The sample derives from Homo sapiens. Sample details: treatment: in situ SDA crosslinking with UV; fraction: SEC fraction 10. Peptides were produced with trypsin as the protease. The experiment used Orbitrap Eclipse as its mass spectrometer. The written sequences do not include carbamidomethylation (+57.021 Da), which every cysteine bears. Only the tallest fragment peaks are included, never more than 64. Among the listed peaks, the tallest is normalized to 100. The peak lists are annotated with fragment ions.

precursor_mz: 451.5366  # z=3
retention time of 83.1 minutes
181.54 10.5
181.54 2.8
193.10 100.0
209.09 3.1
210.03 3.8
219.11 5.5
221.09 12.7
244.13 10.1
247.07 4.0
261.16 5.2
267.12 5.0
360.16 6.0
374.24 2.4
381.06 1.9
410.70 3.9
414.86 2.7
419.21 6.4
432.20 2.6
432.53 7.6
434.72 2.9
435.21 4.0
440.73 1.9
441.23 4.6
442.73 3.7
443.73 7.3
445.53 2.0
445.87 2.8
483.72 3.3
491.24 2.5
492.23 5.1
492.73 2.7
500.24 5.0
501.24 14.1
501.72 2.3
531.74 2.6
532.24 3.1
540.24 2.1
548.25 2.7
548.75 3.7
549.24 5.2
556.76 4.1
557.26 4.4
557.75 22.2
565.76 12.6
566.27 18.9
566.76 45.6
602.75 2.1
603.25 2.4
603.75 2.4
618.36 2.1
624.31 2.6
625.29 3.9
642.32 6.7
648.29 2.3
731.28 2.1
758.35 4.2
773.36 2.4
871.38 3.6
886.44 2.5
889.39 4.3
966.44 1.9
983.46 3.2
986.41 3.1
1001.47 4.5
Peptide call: none found